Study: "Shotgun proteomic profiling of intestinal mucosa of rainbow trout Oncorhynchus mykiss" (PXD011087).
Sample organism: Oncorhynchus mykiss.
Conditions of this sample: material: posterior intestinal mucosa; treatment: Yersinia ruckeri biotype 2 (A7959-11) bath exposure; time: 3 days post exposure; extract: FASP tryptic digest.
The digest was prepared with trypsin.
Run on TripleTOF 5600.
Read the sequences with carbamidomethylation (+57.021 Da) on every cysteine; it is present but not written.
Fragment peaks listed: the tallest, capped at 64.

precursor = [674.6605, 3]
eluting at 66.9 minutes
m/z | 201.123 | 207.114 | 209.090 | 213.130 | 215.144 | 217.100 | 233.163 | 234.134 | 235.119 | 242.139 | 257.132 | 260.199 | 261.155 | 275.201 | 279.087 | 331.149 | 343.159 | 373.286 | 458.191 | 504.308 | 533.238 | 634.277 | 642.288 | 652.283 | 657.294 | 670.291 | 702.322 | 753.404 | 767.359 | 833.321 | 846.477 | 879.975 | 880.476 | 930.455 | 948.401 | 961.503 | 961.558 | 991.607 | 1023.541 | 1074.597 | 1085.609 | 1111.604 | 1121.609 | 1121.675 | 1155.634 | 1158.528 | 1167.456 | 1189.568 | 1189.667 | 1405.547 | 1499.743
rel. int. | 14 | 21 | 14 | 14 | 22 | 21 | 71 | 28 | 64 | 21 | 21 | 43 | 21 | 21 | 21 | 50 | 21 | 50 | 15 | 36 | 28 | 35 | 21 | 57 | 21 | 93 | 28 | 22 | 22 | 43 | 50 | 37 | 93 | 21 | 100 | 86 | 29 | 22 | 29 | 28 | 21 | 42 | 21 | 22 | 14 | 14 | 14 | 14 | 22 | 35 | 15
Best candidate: HPNYSAYDLDNDIMLIK (prob. 0.99)
Modifications: none
Monoisotopic mass: 2020.9564 Da
Precursor error: +1.6 ppm
Explained intensity: 43%
Bonds covered: 8 of 16
Neutral mass: 2020.960 Da
Residues whose order the peaks leave open: H1-P2, N3-A6, Y7-D8, N11-D12, I13-M14, I16-K17
Ions assigned: y2 +IK 260.20, y3 +L 373.29, y7 846.48, y8 +D 961.50, y9 +L 1074.60, b2 +HP 235.12, b6 670.29, b8 +YD 948.40, b12 1405.55, b3-H2O 331.15, b6-H2O 652.28, int LDN 343.16, int DLDN 458.19, int PNYSA 533.24